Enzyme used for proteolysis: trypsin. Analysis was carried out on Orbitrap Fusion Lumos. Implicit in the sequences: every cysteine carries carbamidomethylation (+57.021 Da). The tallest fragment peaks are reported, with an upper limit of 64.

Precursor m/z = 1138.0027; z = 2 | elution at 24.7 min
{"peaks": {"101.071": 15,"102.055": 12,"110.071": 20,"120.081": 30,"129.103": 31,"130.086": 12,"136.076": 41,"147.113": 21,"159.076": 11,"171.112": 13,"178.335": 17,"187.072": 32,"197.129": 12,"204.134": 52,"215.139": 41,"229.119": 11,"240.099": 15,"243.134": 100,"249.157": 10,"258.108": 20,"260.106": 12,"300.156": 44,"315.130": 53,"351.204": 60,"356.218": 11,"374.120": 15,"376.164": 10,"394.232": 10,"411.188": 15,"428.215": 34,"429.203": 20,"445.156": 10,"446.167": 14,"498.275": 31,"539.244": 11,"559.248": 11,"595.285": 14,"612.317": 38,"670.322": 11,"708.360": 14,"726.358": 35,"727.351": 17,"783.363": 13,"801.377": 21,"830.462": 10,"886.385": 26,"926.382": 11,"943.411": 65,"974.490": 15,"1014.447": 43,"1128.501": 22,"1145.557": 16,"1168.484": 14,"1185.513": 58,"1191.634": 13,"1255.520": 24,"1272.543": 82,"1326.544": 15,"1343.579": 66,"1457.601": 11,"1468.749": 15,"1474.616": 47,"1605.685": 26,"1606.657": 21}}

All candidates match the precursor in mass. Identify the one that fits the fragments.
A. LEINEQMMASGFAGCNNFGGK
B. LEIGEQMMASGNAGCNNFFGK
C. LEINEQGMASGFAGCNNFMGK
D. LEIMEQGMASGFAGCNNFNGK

Choose B, LEIGEQMMASGNAGCNNFFGK.

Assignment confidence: 0.99
Fragment assignments: 243.134 [b2], 1272.543 [y12], 1343.579 [y13], 943.411 [y8], 351.204 [y3], 1185.513 [y11], 315.130 [GEQ internal], 204.134 [y2], 1474.616 [y14], 300.156 [EIG internal], 1014.447 [y9], 215.139 [a2], 612.317 [y5], 726.358 [y6], 428.215 [IGEQ internal], 187.072 [GE internal], 498.275 [y4], 129.103 [y1-18], 120.081 [imm(F)], 886.385 [y7], 1255.520 [y12-17], 1128.501 [y10], 147.113 [y1], 801.377 [b7], 258.108 [EQ internal], 1326.544 [y13-17], 101.071 [imm(Q)], 240.099 [EQ-18 internal], 1168.484 [y11-17], 595.285 [y5-17], 171.112 [IG internal], 783.363 [b7-18], 130.086 [y1-17], 102.055 [imm(E)], 260.106 [QM internal], 159.076 [AS internal], 356.218 [b3], 926.382 [y8-17], 1457.601 [y14-17], 376.164 [NNF internal]